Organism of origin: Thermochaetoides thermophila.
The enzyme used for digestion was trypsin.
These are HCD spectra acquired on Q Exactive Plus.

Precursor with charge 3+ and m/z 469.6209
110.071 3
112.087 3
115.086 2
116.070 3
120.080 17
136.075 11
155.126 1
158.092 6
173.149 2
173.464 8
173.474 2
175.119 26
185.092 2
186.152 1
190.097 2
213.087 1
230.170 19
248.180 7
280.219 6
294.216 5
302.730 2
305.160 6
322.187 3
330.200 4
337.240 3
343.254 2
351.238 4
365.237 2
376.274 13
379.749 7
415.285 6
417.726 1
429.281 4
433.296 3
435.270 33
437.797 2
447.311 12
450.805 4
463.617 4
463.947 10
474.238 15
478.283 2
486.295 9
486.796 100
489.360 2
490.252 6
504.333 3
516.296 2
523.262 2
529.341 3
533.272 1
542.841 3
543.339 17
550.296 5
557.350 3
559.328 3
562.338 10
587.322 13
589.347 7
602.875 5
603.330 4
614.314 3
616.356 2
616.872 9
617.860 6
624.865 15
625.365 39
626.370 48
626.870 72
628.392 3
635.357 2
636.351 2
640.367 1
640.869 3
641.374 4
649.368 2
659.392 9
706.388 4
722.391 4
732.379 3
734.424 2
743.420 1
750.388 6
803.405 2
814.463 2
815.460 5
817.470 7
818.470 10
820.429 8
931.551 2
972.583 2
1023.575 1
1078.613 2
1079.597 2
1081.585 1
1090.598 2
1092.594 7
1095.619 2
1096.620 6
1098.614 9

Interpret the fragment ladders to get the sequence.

With a charge of 3+, the precursor at m/z 469.6209 amounts to 1405.841 Da as a neutral molecule.

y ladder as read from the C-terminus, with water plus a proton (19.018) as the base:
y1 175.119: +156.101 = R
y2 322.187: +147.068 = F
y3 435.270: +113.083 = L/I
y4 550.296: +115.026 = D
y5 649.368: +99.072 = V
y6 706.388: +57.020 = G
y7 820.429: +114.041 = N
From: last y ion; to: whole peptide (MH+); difference: 586.42 = K(+229.16) with the terminal +229.16

The matched sequence, [TMT6plex]-K[TMT6plex]NGVDIFR, has a theoretical mass of 1405.845 Da. The steps do not tell L from I, so the letters chosen there are not shown by the ladders.

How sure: near certain
Labelled peaks:
* 112.087 = R-NH3 immonium
* 120.080 = F immonium
* 158.092 = y1-NH3
* 175.119 = y1
* 230.170 = tag ion
* 294.216 = b1^2
* 305.160 = y2-NH3
* 322.187 = y2
* 351.238 = b2^2
* 379.749 = b3^2
* 429.281 = b4^2
* 435.270 = y3
* 463.617 = precursor-H2O^3
* 463.947 = precursor-NH3^3
* 478.283 = b5-NH3^2
* 486.796 = b5^2
* 533.272 = y4-NH3
* 543.339 = b6^2
* 550.296 = y4
* 616.872 = b7^2
* 649.368 = y5
* 706.388 = y6
* 803.405 = y7-NH3
* 820.429 = y7
* 972.583 = b5